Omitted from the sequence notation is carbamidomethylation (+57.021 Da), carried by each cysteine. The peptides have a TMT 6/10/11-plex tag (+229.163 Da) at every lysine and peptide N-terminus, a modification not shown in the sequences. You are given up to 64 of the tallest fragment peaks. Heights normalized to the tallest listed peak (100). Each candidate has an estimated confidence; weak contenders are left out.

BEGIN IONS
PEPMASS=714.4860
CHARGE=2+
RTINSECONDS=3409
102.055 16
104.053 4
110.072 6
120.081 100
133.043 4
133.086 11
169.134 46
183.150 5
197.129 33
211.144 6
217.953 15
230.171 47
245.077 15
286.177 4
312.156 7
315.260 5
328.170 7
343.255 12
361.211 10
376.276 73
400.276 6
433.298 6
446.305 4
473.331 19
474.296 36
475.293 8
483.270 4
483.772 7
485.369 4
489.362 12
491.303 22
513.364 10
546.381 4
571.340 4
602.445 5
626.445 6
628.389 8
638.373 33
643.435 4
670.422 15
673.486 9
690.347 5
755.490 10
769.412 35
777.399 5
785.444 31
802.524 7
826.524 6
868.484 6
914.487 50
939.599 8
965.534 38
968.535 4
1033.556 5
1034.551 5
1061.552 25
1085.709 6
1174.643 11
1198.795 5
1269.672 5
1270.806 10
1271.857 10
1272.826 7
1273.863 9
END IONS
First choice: LGLLEALLK
Match confidence: 0.99
Other contenders: none found
Modifications: only the fixed ones
Molecular formula: C62[13C]8H124N12[15N]2O16
Monoisotopic mass: 1426.9529 Da
Error: +3.2 ppm
Intensity explained: 25%
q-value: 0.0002
Annotation:
y1	376.276
y2	489.362
y3	602.445
y4	673.486
y5	802.524
y8	1085.709
b1	343.255
b2	400.276
b3	513.364
b4	626.445
b5	755.490
b6	826.524
b7	939.599
a1	315.260
a3	485.369
imm(E)	102.055
cleaved tag	230.171
Apparently also in the isolation window: MLPVDEFLPVMFDK (3+, m/z 713.73): b2 474.296, y2 491.303, y3 638.373, y4 769.412, b5 785.444, y5 868.484, b6 914.487, y6 965.534, b7 1061.552, b8 1174.643

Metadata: The sample was sourced from Rattus norvegicus. Sample details: material: adenohypophysis; multiplexed conditions: negative control and GnRH (gonadorelin) treated. Peptides were generated by digestion with trypsin. The peptide ions were fragmented by HCD; the mass spectrometer was Q Exactive HF.